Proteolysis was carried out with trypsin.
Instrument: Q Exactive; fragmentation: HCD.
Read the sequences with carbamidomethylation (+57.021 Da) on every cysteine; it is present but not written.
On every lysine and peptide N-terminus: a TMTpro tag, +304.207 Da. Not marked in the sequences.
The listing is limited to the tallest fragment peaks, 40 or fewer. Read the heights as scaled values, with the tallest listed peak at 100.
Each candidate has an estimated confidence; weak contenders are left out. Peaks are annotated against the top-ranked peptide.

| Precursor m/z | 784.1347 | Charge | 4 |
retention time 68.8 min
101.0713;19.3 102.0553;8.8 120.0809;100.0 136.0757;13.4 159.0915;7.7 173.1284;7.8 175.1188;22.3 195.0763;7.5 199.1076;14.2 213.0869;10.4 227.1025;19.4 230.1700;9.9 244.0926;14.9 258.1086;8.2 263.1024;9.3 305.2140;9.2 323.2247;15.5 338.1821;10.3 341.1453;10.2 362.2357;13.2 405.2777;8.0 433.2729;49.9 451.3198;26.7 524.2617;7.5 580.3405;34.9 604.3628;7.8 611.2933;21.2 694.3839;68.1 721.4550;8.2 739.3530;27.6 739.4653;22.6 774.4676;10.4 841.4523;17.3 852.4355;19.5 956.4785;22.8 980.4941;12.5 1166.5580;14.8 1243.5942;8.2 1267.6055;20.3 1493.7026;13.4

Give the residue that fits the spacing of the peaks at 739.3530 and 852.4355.
The residue mass of leucine or isoleucine (L/I) is 113.0841, which matches the gap of 113.0825.

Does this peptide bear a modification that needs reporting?
No.

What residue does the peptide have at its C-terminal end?
Arginine, i.e. R.

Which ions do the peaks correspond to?
175.1188 is y1+ | 338.1821 is y2+ | 524.2617 is y3+ | 611.2933 is y4+ | 739.3530 is y5+ | 852.4355 is y6+ | 980.4941 is y7+ | 1166.5580 is y9+ | 1267.6055 is y10+ | 1493.7026 is y12+ | 362.2357 is b1+ | 433.2729 is b2+ | 580.3405 is b3+ | 694.3839 is b4+ | 841.4523 is b5+ | 956.4785 is b6+ | 405.2777 is a2+ | 199.1076 is int PE-CO | 227.1025 is int PE | 244.0926 is int DQ | 258.1086 is int QE | 263.1024 is int FD | 341.1453 is int NPE | 101.0713 is Imm-Q | 102.0553 is Imm-E | 120.0809 is Imm-F | 136.0757 is Imm-Y | 159.0915 is Imm-W | 305.2140 is intact tag

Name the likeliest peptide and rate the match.
GAFNFDQETVINPETGEQIQSWYR
Match confidence: almost certain, 99%
Alternative assignments: none in contention

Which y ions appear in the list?
y1, y2, y3, y4, y5, y6, y7, y9, y10 and y12.

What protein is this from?
Dipeptidyl peptidase 3 (DPP3, Q9NY33), residues 467 to 490.